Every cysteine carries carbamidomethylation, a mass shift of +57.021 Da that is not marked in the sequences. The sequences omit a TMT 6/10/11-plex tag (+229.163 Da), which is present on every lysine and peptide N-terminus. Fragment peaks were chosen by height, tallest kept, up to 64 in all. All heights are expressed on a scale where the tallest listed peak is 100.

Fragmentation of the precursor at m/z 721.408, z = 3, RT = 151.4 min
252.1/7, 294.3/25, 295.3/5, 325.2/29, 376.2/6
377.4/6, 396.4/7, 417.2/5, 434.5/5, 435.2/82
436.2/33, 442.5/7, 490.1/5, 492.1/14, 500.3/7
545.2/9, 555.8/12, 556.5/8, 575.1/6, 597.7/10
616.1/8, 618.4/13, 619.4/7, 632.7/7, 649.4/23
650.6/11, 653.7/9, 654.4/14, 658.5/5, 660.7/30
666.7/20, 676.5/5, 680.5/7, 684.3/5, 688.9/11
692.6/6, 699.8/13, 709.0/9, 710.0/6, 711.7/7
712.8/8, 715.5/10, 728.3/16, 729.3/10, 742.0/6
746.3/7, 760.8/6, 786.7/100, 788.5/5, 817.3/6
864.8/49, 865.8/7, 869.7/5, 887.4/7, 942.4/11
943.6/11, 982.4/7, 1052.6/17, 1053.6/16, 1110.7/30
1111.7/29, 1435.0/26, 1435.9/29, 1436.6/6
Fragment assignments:
  435.2 y4
  728.3 y7 +PPV
  1052.6 y10 +PVQ
  545.2 b3 +TVD
  715.5 b5 +AV
  786.7 b6 +A
  982.4 b8 +PV
  492.1 b8++
  1110.7 b9 +Q
  555.8 b9++
  653.7 b11++ +PV
  1435.0 b12 +Q
  864.8 b15++ +PPV
  417.2 y4-H2O
  709.0 b12-H2O++
  436.2 y4 iso1
  729.3 y7 iso1
  1435.9 b12 iso1
Peptide: TVDAVAPVQPVQPPVPTAF
Chance of being right: 0.90
Alternative assignments: none in contention
Monoisotopic mass: 2161.1986 Da
Cleavages seen: 8 of 18
Precursor neutral mass: 2161.202 Da
Specificity: one end was not made by the enzyme
Residues whose order the peaks leave open: T1-D3, A4-V5, P7-V8, P10-V11, P13-V15, P16-F19

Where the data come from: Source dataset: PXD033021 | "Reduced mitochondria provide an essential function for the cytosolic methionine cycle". The material is from Paratrimastix pyriformis. Sample details: material: cells; tmt channels: differential centrifugation subcellular fractions (LOPIT). The proteins underwent trypsin digestion. Data were collected with CID fragmentation on Orbitrap Fusion. Expect fragment mass errors of up to 0.5 m/z.